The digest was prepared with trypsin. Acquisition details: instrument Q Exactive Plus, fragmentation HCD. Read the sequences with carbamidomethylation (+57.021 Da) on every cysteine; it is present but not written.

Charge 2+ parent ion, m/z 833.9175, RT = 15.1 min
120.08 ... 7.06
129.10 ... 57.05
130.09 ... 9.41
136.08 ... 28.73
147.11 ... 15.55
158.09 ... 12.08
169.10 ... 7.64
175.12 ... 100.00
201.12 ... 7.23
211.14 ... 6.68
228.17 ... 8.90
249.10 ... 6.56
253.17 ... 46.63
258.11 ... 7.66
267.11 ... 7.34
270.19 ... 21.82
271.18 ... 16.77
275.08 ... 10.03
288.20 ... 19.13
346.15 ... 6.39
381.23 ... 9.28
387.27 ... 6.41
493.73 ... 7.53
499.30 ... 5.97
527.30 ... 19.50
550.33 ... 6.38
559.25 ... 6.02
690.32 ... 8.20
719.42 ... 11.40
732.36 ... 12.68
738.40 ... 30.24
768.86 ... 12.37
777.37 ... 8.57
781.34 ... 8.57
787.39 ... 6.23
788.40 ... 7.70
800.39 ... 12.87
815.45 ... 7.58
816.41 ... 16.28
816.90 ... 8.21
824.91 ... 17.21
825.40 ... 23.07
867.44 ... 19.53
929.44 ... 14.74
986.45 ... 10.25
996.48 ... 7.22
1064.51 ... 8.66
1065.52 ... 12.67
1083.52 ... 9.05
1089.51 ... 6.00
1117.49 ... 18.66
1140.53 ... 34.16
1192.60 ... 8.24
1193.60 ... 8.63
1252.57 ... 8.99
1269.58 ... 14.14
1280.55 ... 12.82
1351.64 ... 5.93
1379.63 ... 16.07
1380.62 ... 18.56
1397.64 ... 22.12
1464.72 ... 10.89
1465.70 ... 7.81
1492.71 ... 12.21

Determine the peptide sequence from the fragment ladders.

For precursor m/z 833.9175 and charge 2+: neutral mass 1665.820 Da.

y ladder, starting at 19.018 for water plus a proton, read from the C-terminus:
y1 175.12: +156.10 = R
y2 288.20: +113.08 = L/I
y3 387.27: +99.07 = V
y4 550.33: +163.06 = Y
y6 738.40: +188.07 = a gap (could be G + M, or S + T, in either order)
y7 867.44: +129.04 = E
y8 996.48: +129.04 = E
y9 1083.52: +87.04 = S
y10 1140.53: +57.01 = G
y11 1269.58: +129.05 = E
y12 1397.64: +128.06 = Q
Subtracting the last y ion from MH+: 269.19 = a gap (could be L/I + R, in either order)

We read the b series from the N-terminus, starting from a proton (1.007):
b2 270.19: +269.18 = a gap (could be L/I + R, in either order)
b4 527.30: +257.11 = a gap (could be A + W, or E + Q, in either order)
b? 800.39: +273.09 = unidentified residues
b? 929.44: +129.05 = E
b? 986.45: +57.01 = G
b? 1117.49: +131.04 = M
b? 1280.55: +163.06 = Y
b? 1379.63: +99.08 = V
b? 1492.71: +113.08 = L/I
(MH+ - H2O) less the final b ion: 156.11 = R

Reading, N- to C-terminus: [gap 269.18]QEGSEEGMYVLR (unresolved stretches are given as masses). Mass does not tell L from I, so L stands for either.

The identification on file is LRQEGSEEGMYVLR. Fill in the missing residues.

LR weighs 269.185, for the gap of 269.18.
Calculated mass 1665.814 Da; observed 1665.820 Da.

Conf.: 99%
Peaks accounted for:
immonium Y	136.08
y1-NH3	158.09
y1	175.12
b2-NH3	253.17
QE internal	258.11
b2	270.19
y2-NH3	271.18
y2	288.20
b3-NH3	381.23
y3	387.27
b9++	493.73
a4	499.30
b4	527.30
y4	550.33
b10++	559.25
b12++	690.32
y6	738.40
y13-NH3++	768.86
y13++	777.37
b7	800.39
parent-H2O++	824.91
parent-NH3++	825.40
y7	867.44
b8	929.44
b9	986.45
y8	996.48
y9-H2O	1065.52
y9	1083.52
a10	1089.51
b10	1117.49
y10	1140.53
y11-NH3	1252.57
y11	1269.58
b11	1280.55
a12	1351.64
b12	1379.63
y12-NH3	1380.62
y12	1397.64
a13	1464.72
b13	1492.71